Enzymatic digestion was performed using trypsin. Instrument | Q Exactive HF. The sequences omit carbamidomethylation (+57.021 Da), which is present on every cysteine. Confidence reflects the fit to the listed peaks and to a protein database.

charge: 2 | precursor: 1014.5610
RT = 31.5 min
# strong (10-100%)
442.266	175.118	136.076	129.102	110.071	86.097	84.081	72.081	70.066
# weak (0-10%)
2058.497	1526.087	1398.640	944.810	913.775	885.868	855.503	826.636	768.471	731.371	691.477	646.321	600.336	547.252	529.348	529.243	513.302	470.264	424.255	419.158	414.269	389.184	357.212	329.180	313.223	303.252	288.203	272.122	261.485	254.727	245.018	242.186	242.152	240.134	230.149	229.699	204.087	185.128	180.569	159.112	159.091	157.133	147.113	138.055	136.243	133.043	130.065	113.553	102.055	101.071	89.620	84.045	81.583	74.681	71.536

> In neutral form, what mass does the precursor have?
The m/z less the proton mass (1.00728), all multiplied by 2, is 2027.107 Da.

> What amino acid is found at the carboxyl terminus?
R, that is, arginine.

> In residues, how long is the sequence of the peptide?
19 residues.

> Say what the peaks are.
y1 +R: 175.118
y2 +L: 288.203
y4 +LQ: 529.348
y7 +PAA: 768.471
y8 +S: 855.503
b2 +AL: 185.128
b3 +K: 313.223
b4 +E: 442.266
b5 +A: 513.302
b6 +S: 600.336
b7 +M: 731.371
b4-H2O: 424.255
a2: 157.133
a4: 414.269
PAA internal: 240.134
KEA internal: 329.180
ASMV internal: 389.184
EASM internal: 419.158
imm. P: 70.066
imm. V: 72.081
imm. E-H2O: 84.045
imm. K-NH3: 84.081
imm. L/I: 86.097
imm. Q: 101.071
imm. E: 102.055

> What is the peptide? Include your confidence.
ALKEASMVITESPAALQLR (99%)